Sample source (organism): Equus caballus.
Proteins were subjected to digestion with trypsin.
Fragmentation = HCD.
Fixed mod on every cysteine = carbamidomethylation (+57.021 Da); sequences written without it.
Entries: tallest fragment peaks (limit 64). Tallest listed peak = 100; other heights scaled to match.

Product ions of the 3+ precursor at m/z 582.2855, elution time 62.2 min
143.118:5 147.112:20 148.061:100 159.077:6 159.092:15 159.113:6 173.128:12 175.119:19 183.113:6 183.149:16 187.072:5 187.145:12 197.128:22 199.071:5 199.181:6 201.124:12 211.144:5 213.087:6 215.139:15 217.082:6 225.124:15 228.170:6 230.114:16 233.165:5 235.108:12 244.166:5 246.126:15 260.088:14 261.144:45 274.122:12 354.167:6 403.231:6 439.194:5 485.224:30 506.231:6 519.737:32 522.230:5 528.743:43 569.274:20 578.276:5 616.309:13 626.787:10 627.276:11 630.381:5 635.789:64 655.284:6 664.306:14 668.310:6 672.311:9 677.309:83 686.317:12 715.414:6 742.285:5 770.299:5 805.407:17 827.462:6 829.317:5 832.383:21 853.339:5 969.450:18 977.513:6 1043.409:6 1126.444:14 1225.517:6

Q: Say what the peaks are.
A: [(148.061, "y1"), (261.144, "y2"), (228.170, "b2"), (616.309, "b5"), (832.383, "b7"), (969.450, "b8"), (485.224, "b8^2+"), (528.743, "b9^2+"), (578.276, "b10^2+"), (635.789, "b11^2+"), (686.317, "b12^2+"), (211.144, "b2-17"), (519.737, "b9-18^2+"), (569.274, "b10-18^2+"), (626.787, "b11-18^2+"), (627.276, "b11-17^2+"), (677.309, "b12-18^2+"), (187.145, "internal-TL-28"), (197.128, "internal-TL-18"), (199.071, "internal-SE-18"), (215.139, "internal-TL"), (217.082, "internal-SE"), (246.126, "internal-CI-28"), (274.122, "internal-CI"), (439.194, "internal-HSVD")]

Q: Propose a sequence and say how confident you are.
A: KVCIDSEHSVDTLLE
Confidence: 99%
Not ruled out: none

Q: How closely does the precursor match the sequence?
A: The theoretical value, m/z 582.2856, yields a relative error of -0.1 ppm.

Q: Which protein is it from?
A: Copper transport protein ATOX1 (A0A9L0RWE3), residues 79 to 93.